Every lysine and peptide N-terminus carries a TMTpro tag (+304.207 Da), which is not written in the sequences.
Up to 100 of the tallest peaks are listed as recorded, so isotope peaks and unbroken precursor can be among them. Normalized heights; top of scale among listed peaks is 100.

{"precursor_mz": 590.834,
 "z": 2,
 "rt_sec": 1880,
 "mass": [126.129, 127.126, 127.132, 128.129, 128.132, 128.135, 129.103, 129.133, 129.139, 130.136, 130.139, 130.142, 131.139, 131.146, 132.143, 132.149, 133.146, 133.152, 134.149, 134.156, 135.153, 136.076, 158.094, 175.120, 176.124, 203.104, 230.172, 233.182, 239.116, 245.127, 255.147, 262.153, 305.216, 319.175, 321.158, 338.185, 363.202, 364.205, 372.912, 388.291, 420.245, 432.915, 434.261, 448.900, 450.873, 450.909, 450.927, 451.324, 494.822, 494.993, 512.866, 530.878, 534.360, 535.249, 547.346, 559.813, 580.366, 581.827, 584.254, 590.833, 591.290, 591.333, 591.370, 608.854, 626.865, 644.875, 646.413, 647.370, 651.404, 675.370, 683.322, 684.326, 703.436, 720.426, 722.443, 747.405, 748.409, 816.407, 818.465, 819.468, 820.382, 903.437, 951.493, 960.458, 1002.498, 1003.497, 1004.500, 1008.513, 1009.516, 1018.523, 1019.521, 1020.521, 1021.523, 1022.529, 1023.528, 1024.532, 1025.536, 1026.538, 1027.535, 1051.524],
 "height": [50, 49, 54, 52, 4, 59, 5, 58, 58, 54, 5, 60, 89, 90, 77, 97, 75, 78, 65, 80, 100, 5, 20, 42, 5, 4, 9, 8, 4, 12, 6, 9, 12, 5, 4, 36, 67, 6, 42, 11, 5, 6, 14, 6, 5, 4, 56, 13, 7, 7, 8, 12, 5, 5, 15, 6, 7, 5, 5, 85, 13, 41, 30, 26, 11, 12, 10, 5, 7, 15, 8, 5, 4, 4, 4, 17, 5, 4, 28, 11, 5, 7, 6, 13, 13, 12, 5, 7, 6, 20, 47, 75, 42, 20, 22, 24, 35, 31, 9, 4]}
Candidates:
1. ELVGDTSR [99%]
Modified residues: only the fixed ones
Theoretical neutral mass: 1179.6420 Da
Share of listed intensity explained: 66%
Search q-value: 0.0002
Source protein: Protein naked cuticle homolog 1 (Nkd1, Q99MH6)
Protein's organism: Mus musculus
Ions assigned: [(175.120, "y1"), (262.153, "y2"), (363.202, "y3"), (535.249, "y5"), (747.405, "y7"), (434.261, "b1"), (547.346, "b2"), (646.413, "b3"), (703.436, "b4"), (818.465, "b5"), (158.094, "y1-NH3"), (245.127, "y2-NH3"), (581.827, "precursor-H2O^2+"), (590.833, "precursor^2+"), (305.216, "intact tag"), (126.129, "reporter ion"), (127.126, "reporter ion"), (127.132, "reporter ion"), (128.129, "reporter ion"), (128.132, "reporter ion"), (128.135, "reporter ion"), (129.133, "reporter ion"), (129.139, "reporter ion"), (130.136, "reporter ion"), (130.139, "reporter ion"), (130.142, "reporter ion"), (131.139, "reporter ion"), (131.146, "reporter ion"), (132.143, "reporter ion"), (132.149, "reporter ion"), (133.146, "reporter ion"), (133.152, "reporter ion"), (134.149, "reporter ion"), (134.156, "reporter ion"), (135.153, "reporter ion"), (176.124, "y1 isotope"), (364.205, "y3 isotope"), (591.333, "precursor^2+ isotope"), (748.409, "y7 isotope"), (819.468, "b5 isotope")]

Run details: The specimen is from Mus musculus. Sample conditions: run type: fraction series; material: neocortex; fraction: basic pH fraction 42. Protein digestion was performed with trypsin. Run on Orbitrap Exploris 480, fragmented with HCD.